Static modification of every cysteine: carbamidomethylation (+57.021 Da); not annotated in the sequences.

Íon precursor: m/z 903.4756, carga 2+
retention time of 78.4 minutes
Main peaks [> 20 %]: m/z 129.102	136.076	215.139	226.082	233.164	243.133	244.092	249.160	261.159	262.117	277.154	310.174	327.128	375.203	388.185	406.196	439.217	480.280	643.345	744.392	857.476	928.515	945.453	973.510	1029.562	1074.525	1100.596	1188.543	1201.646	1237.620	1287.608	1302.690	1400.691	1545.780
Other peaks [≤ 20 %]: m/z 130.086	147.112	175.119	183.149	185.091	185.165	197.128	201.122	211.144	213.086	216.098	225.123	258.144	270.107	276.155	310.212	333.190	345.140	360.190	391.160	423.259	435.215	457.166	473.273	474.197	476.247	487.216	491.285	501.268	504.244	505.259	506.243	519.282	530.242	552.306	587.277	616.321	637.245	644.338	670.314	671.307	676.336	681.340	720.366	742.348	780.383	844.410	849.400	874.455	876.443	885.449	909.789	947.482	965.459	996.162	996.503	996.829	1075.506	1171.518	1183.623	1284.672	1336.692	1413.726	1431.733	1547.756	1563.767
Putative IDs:
- LFNETTATALTYGIYK (strong)
Formula: C84H128N18O26
Calculated monoisotopic mass: 1804.9247 Da
Mass error: +6.6 ppm
Share of listed intensity explained: 55%
Cleavages seen: 14 of 15
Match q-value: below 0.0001
Observed mass: 1804.937 Da
Order taken from the database: L1-F2
Peak labels: 147.112 is y1, 310.174 is y2, 423.259 is y3, 480.280 is y4, 643.345 is y5, 744.392 is y6, 857.476 is y7, 928.515 is y8, 1029.562 is y9, 1100.596 is y10, 1201.646 is y11, 1302.690 is y12, 1431.733 is y13, 1545.780 is y14, 261.159 is b2, 375.203 is b3, 504.244 is b4, 129.102 is y1-H2O, 130.086 is y1-NH3, 1183.623 is y11-H2O, 1284.672 is y12-H2O, 1413.726 is y13-H2O, 487.216 is b4-NH3, 587.277 is b5-H2O, 233.164 is a2, 476.247 is a4, 197.128 is internal LT-H2O, 215.139 is internal LT, 216.098 is internal NE-CO, 226.082 is internal NE-H2O, 244.092 is internal NE, 249.160 is internal IY-CO, 262.117 is internal FN, 277.154 is internal IY, 327.128 is internal NET-H2O, 345.140 is internal NET, 391.160 is internal FNE, 136.076 is imm Y
Likely also present: ELYIVNETYEIYEK/2 at m/z 903.45, with 243.133 is b2, 276.155 is y2, 406.196 is b3, 439.217 is y3, 519.282 is b4, 552.306 is y4, 681.340 is y5, 844.410 is y6, 945.453 is y7, 1188.543 is y9, 1287.608 is y10, 1400.691 is y11

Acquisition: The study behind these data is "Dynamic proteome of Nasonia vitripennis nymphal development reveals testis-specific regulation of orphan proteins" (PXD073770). Derived from Nasonia vitripennis. The peptides come from proteins digested with trypsin. The spectra were recorded on Q Exactive HF.